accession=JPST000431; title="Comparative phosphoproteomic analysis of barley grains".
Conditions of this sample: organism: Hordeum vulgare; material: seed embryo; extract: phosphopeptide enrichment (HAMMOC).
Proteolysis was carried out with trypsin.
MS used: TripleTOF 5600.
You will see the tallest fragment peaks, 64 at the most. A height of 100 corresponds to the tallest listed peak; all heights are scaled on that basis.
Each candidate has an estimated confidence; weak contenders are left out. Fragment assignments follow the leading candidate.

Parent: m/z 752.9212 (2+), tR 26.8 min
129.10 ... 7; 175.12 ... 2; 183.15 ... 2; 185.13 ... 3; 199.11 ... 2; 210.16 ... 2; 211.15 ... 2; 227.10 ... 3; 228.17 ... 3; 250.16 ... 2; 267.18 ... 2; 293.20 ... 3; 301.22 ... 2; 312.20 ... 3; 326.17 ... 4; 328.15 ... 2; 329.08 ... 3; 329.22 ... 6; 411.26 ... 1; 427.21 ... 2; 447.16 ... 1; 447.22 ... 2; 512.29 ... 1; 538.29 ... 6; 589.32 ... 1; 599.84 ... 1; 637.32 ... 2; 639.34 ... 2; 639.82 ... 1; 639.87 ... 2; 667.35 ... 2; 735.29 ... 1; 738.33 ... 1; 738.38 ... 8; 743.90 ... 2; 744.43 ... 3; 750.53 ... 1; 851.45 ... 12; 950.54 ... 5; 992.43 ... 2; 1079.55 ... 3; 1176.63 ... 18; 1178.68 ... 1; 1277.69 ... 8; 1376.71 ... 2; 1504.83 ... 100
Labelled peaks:
1504.83,precursor
1176.63,y10
851.45,y7
738.38,y6
1277.69,y11
329.22,b3
538.29,y4
950.54,y8
326.17,internal PEV
228.17,b2
328.15,internal TPE
175.12,y1
301.22,a3
210.16,b2-H2O
667.35,y5
427.21,internal VTPE
743.90,precursor-H2O^2
639.34,y11^2
Sequence: KVTPEVIAEYTVR, 0.99
Chemical formula: C68H113N17O21
Theoretical neutral mass: 1503.8297 Da
Explained intensity: 76%
Bonds covered: 8 of 12
Observed mass: 1503.828 Da